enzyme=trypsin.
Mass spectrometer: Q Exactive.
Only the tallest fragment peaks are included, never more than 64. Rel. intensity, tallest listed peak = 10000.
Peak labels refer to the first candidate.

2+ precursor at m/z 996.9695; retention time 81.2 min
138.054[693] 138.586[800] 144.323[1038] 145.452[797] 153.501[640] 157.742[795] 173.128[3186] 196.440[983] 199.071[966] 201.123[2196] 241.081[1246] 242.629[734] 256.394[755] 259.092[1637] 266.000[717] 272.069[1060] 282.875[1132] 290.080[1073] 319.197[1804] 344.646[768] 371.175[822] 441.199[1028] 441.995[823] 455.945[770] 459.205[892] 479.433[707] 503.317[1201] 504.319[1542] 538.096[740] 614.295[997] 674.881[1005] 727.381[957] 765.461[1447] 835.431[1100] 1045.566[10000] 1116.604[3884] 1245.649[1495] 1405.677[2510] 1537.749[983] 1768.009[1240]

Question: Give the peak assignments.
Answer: 1045.57 [y10] | 1116.60 [y11] | 173.13 [a2] | 1405.68 [y13] | 201.12 [b2] | 319.20 [y3] | 259.09 [int EE] | 1245.65 [y12] | 241.08 [int EE-H2O] | 503.32 [y5] | 835.43 [y8] | 290.08 [int EC[+57.0215]] | 272.07 [int EC[+57.0215]-H2O] | 441.20 [b4-H2O] | 614.30 [int PLC[+57.0215]TAA] | 459.21 [b4] | 371.18 [int PLC[+57.0215]]

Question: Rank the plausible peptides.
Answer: SLEEEC[+57.0215]EAPLC[+57.0215]TAALTAK (99%)